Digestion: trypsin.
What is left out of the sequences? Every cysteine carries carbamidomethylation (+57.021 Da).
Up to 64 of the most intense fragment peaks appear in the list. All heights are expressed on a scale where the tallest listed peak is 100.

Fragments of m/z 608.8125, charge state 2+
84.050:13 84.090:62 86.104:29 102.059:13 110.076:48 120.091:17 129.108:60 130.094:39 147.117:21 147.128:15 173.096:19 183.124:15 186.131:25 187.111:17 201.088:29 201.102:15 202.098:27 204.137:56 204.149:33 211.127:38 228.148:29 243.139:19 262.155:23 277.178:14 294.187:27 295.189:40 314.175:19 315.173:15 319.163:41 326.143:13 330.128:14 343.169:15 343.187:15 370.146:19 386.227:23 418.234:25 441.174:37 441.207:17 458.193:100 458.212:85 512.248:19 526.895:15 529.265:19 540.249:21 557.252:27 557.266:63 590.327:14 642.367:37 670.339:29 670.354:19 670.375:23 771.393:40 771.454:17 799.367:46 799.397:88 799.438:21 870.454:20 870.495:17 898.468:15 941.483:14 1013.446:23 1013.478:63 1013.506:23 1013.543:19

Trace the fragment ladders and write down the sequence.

Precursor m/z = 608.8125, charge = 2+, neutral mass = 1215.610 Da.

y series, read from the C-terminus, starting from water plus a proton (19.018):
y2 204.137: +185.119 = a gap that may be G + K (this step gives no order)
y3 319.163: +115.026 = D
y4 418.234: +99.071 = V
Gap between the last y ion and the whole peptide (MH+): 798.38 = an unread stretch

b-ion series, N-terminus onward, starting at 1.007 (a proton):
b2 228.148: +227.141 = a gap that may be A + R, or L/I + N, or Q + V (this step gives no order)
b3 343.169: +115.021 = D
b4 458.193: +115.024 = D
b5 557.266: +99.073 = V
b6 670.354: +113.088 = L/I
b7 799.397: +129.043 = E
b8 898.468: +99.071 = V
b9 1013.478: +115.010 = D
What remains between the final b ion and the whole peptide (MH+, less water)? 185.13 = a gap that may be G + K (this step gives no order)

The steps fix {227.141}DDVLEVD{185.119}, where a mass stands for residues that they leave open. Any L could be I.

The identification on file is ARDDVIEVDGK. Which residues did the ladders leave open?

227.141 Da is AR, whose residues add up to 227.138.
185.119 Da is GK, whose residues add up to 185.116.
The peptide's calculated mass is 1215.610 Da.

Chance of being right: 99%
Fragment matches:
204.137 → y2
319.163 → y3
418.234 → y4
228.148 → b2
343.169 → b3
458.193 → b4
557.266 → b5
670.354 → b6
799.397 → b7
898.468 → b8
1013.478 → b9
187.111 → y2-NH3
529.265 → y5-H2O
326.143 → b3-NH3
441.174 → b4-NH3
540.249 → b5-NH3
315.173 → a3
330.128 → int(DDV)